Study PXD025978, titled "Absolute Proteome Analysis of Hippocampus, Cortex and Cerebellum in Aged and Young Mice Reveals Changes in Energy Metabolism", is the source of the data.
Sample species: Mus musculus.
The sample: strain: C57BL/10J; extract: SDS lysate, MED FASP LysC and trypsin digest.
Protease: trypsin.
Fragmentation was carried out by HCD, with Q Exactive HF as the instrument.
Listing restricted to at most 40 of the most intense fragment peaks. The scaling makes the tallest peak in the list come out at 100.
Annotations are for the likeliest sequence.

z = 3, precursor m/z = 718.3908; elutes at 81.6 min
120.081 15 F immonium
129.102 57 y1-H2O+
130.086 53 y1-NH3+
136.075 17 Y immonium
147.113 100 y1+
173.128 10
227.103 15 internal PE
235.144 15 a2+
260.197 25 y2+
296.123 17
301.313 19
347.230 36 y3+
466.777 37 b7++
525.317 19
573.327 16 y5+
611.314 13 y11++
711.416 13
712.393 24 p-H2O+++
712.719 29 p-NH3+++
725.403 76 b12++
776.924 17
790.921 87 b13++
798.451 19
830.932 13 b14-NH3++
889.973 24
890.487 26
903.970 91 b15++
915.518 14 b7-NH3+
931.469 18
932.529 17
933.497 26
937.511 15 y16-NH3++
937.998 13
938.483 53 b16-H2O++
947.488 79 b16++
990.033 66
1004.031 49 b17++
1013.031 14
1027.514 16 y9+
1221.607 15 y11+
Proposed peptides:
- VYFRLPRPPPPEMPESLK (confidence 90%)
Theoretical neutral mass: 2152.1503 Da
Precursor error: +0.1 ppm
Intensity explained: 75%
Bond coverage: 7 of 17
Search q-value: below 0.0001
Neutral mass: 2152.151 Da